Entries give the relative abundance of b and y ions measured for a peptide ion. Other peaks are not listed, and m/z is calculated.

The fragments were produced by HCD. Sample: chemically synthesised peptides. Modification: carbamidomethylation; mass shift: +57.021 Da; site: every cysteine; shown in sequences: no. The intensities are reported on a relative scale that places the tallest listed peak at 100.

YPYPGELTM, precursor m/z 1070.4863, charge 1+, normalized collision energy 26
647.307|100.0 y6
810.370|22.0 y7
820.388|18.0 b7
707.304|15.0 b6
921.435|10.0 b8
907.423|9.0 y8
261.123|6.0 b2
424.187|5.0 b3
521.239|3.0 b4
578.261|3.0 b5

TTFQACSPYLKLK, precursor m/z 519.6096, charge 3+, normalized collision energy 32
761.492|100.0 y6
1079.592|81.0 y9
203.103|58.0 b2
677.863|52.0 y11²⁺
848.524|52.0 y7
147.113|45.0 y1
260.197|40.0 y2
1008.555|37.0 y8
381.250|34.0 y6²⁺
501.376|34.0 y4
388.292|33.0 y3
540.299|32.0 y9²⁺
664.439|25.0 y5
504.781|13.0 y8²⁺
728.387|11.0 y12²⁺
424.766|10.0 y7²⁺
549.267|9.0 b5
478.230|8.0 b4
649.316|5.0 b11²⁺
1207.650|4.0 y10

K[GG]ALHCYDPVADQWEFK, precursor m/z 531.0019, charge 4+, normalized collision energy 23
550.253|100.0 b8²⁺
501.727|55.0 b7²⁺
923.426|45.0 y7
599.787|41.0 b9²⁺
609.303|25.0 y4
852.389|20.0 y6
635.306|17.0 b10²⁺
737.362|11.0 y5
692.819|10.0 b11²⁺
462.217|9.0 y7²⁺
1002.446|9.0 b7
294.181|7.0 y2
423.224|6.0 y3
756.849|6.0 b12²⁺
426.698|5.0 y6²⁺
147.113|4.0 y1
334.820|3.0 b7³⁺
367.171|3.0 b8³⁺
369.184|3.0 y5²⁺
305.155|2.0 y4²⁺
400.194|2.0 b9³⁺
849.888|2.0 b13²⁺
423.873|1.0 b10³⁺
560.277|1.0 y9²⁺
914.410|1.0 b14²⁺

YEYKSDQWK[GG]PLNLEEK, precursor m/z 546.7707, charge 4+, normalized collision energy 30
842.462|100.0 y7
632.325|53.0 y5
293.113|38.0 b2
518.282|29.0 y4
421.735|28.0 y7²⁺
276.155|18.0 y2
405.198|16.0 y3
542.803|15.0 y8²⁺
147.113|14.0 y1
745.409|13.0 y6
631.323|12.0 y14³⁺
914.389|11.0 b7
635.843|9.0 y9²⁺
786.330|5.0 b6
1100.468|5.0 b8
505.260|4.0 y11³⁺
671.807|4.0 b9²⁺
720.333|4.0 b10²⁺
864.949|4.0 y13²⁺
393.669|3.0 b6²⁺
456.177|3.0 b3
457.698|3.0 b7²⁺
550.738|3.0 b8²⁺
776.875|3.0 b11²⁺
1084.600|3.0 y8
259.645|2.0 y4²⁺
448.207|2.0 b9³⁺
636.976|2.0 b14³⁺

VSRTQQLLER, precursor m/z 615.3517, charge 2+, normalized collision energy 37
175.119|100.0 y1
887.495|60.0 y7
700.374|36.0 b6
1055.584|34.0 b9
813.458|32.0 b7
786.447|28.0 y6
926.542|22.0 b8
658.388|16.0 y5
417.246|14.0 y3
304.162|13.0 y2
343.209|12.0 b3
350.690|12.0 b6²⁺
565.817|12.0 y9²⁺
572.315|12.0 b5
187.108|6.0 b2
407.233|6.0 b7²⁺
530.330|6.0 y4

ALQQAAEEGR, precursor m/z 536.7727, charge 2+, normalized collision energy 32
632.300|100.0 y6
760.358|93.0 y7
561.263|70.0 y5
888.417|43.0 y8
490.226|33.0 y4
185.128|31.0 b2
361.183|26.0 y3
232.140|24.0 y2
313.187|19.0 b3
441.246|6.0 b4
444.712|6.0 y8²⁺
512.283|6.0 b5
175.119|4.0 y1
316.654|2.0 y6²⁺
380.683|1.0 y7²⁺
501.254|1.0 y9²⁺